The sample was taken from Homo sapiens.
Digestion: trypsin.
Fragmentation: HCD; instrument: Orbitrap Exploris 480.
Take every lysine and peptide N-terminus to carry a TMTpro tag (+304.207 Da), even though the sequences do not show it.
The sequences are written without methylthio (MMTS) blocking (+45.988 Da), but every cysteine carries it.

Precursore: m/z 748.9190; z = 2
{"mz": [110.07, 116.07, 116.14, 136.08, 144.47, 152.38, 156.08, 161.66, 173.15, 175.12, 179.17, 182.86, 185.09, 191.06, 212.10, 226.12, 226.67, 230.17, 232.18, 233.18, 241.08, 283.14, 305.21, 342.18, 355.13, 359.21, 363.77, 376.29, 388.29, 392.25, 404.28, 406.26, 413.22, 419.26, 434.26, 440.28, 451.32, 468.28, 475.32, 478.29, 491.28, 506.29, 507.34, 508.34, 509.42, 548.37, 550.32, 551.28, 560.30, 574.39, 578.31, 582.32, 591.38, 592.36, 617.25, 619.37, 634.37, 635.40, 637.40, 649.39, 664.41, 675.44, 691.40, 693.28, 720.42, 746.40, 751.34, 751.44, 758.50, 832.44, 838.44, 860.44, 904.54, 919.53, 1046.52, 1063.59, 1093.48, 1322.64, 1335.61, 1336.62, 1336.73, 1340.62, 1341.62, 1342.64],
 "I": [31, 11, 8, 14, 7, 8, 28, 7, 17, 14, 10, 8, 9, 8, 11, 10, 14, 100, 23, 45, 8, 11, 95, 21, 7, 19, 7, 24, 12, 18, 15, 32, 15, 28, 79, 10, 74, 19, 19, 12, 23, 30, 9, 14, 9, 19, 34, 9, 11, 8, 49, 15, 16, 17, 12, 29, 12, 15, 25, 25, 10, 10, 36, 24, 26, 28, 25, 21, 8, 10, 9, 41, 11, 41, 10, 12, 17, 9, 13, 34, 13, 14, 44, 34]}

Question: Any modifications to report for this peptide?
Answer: The answer is no.

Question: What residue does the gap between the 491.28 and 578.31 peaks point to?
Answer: The residue mass of serine (S) is 87.03, which matches the gap of 87.03.

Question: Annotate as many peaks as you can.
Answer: {"int. PAN": 283.14, "intact tag": 305.21, "a1": 406.26, "b1": 434.26, "y1": 451.32, "b2": 491.28, "a3": 550.32, "b3-H2O": 560.30, "b3": 578.31, "y2": 637.40, "b5": 746.40, "y3": 751.44, "a6": 832.44, "b6": 860.44, "y5": 919.53, "b7": 1046.52, "y7": 1063.59}

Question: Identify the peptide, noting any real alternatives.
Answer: EGSPANWK
Estimated confidence: almost certain, 99%

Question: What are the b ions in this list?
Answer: b1, b2, b3, b5, b6 and b7.

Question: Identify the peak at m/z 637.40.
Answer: The ion at m/z 637.40 is y2, corresponding to the last 2 residues (WK), charge 1+.

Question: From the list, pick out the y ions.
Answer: y1, y2, y3, y5 and y7.

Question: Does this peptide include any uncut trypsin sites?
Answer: There are none.